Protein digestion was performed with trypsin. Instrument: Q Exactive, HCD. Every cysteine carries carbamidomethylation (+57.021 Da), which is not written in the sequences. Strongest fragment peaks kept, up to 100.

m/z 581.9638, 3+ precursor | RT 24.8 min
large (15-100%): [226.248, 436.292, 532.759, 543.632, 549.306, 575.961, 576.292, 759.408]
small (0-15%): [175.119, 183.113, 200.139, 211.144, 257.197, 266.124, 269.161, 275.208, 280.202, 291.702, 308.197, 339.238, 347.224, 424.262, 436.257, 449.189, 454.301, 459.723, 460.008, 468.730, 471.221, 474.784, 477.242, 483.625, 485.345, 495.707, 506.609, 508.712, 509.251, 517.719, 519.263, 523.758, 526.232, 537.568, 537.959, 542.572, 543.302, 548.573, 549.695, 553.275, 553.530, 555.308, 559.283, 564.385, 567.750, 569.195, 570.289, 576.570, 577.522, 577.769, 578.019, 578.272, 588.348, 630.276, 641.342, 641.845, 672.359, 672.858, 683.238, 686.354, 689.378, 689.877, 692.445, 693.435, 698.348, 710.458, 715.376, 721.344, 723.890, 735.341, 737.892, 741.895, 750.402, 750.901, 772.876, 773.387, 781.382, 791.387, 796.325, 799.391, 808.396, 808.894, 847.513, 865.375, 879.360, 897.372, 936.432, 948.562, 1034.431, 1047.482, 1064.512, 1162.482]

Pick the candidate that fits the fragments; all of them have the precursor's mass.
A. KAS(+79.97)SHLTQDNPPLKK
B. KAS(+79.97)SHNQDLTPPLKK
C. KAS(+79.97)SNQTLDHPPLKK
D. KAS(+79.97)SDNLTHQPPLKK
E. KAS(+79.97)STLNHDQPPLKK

Result: D, KAS(+79.97)SDNLTHQPPLKK. The number of matched b and y ions is 11 for A, 11 for B, 11 for C, 24 for D and 14 for E.

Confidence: fairly confident
Identified fragments: parent-H3PO4+++ at 549.31, parent-NH3+++ at 576.29, y14-H3PO4++ at 759.41, int(PPLK) at 436.29, parent-H2O+++ at 575.96, b10-H3PO4++ at 532.76, b9++ at 517.72, y7++ at 424.26, b14++ at 799.39, y2 at 275.21, b2 at 200.14, b14-H3PO4++ isotope at 750.90, y13-H3PO4++ at 723.89, int(PPL) at 308.20, y7 at 847.51, y6 at 710.46, y10++ at 588.35, b10 at 1162.48, b10-H3PO4 at 1064.51, b14-H3PO4++ at 750.40, b13++ at 735.34, b6 at 683.24, y6-NH3 at 693.44, b8-H2O at 879.36, y8++ at 474.78, y4 at 485.35, b9-H3PO4++ at 468.73, b13-H3PO4++ at 686.35, b7 at 796.33, b7-H3PO4 at 698.35, y12++ at 689.38, int(HQ) at 266.12, int(PLK) at 339.24, b9-H2O++ at 508.71, b8 at 897.37, b3-H3PO4 at 269.16, y13++ at 772.88, y8 at 948.56, y14++ isotope at 808.89, b11++ at 630.28, b2-NH3 at 183.11, b5-H3PO4 at 471.22, y14++ at 808.40, y5++ at 291.70, b9 at 1034.43, y2-H2O at 257.20, int(QPPL) at 436.26, b5 at 569.20, int(PL) at 211.14, b8++ at 449.19